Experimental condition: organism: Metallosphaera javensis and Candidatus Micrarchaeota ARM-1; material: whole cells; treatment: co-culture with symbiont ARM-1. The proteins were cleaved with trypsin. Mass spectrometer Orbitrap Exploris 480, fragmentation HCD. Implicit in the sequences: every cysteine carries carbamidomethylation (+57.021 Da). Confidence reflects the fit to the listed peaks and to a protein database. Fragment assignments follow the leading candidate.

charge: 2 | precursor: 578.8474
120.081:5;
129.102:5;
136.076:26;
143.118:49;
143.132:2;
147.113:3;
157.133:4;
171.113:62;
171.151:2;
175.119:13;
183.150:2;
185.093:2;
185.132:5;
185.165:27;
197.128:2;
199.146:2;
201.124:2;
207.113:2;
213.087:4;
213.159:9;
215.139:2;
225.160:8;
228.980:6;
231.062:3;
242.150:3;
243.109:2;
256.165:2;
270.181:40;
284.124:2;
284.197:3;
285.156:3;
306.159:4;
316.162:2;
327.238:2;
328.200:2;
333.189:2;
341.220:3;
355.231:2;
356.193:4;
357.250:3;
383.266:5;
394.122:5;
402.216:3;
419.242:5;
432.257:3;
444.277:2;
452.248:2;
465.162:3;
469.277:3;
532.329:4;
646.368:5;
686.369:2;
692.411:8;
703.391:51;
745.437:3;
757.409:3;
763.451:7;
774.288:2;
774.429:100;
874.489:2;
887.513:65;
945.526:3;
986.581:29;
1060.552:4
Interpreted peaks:
- y1+, 175.119
- y2+, 306.159
- y3+, 419.242
- y4+, 532.329
- y5+, 646.368
- y6+, 703.391
- y7+, 774.429
- y8+, 887.513
- y9+, 986.581
- b2+, 171.113
- b3+, 270.181
- b4+, 383.266
- y3-NH3+, 402.216
- y6-NH3+, 686.369
- y7-NH3+, 757.409
- a2+, 143.118
- internal VV-CO, 171.151
- internal VI-CO, 185.165
- internal VV, 199.146
- internal VI, 213.159
- internal IAG, 242.150
- internal AGN, 243.109
- internal VIA, 284.197
- internal GNI, 285.156
- internal NIL, 341.220
- internal IAGN, 356.193
Likeliest peptide: AVVIAGNILMR
Estimated probability: 99%
Modifications: none
Chemical formula: C51H93N15O13S
Precursor mass error: +0.4 ppm
Share of listed intensity explained: 77%
Bond coverage: 9 of 10
Precursor neutral mass: 1155.680 Da
Residues whose order the peaks leave open: A1-V2